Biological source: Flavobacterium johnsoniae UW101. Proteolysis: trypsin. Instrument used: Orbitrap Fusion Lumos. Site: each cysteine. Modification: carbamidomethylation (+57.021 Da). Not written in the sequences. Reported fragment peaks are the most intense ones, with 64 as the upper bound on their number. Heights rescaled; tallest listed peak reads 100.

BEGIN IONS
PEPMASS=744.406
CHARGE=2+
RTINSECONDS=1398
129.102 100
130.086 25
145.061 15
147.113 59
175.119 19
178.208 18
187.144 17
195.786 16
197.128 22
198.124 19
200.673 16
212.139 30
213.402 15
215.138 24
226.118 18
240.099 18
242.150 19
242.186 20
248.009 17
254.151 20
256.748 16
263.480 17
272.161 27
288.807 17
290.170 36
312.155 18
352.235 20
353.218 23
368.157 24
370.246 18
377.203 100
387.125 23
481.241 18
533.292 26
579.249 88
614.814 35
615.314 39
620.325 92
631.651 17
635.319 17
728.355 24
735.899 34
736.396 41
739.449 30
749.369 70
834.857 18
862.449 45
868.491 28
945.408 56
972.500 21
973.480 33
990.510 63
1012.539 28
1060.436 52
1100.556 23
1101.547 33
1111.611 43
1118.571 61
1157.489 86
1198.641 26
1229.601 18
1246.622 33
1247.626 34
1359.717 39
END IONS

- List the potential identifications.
  KLQQQIESGVSE(+14.02)K
How sure: highly likely, 90%

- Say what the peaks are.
  y1-H2O 129.102
y3 377.203
y6 620.325
y7 749.369
y9 990.510
y10 1118.571
y1 147.113
y8 862.449
b10 1111.611
precursor-NH3²⁺ M+1 736.396
y12 1359.717
y11-H2O²⁺ M+1 615.314
y2 290.170
y11-H2O²⁺ 614.814
precursor-NH3²⁺ 735.899
y11 M+1 1247.626
y10-NH3 1101.547
y9-NH3 973.480
y11 1246.622
b6 739.449
b9 1012.539
b7 868.491
y2-H2O 272.161
b11 1198.641
y5 533.292
y1-NH3 130.086
y10-H2O 1100.556
b3-NH3 353.218
y9-H2O 972.500
b2 242.186
b3-H2O 352.235
internal LQ 242.150
y11-NH3 1229.601
b3 370.246
internal SG 145.061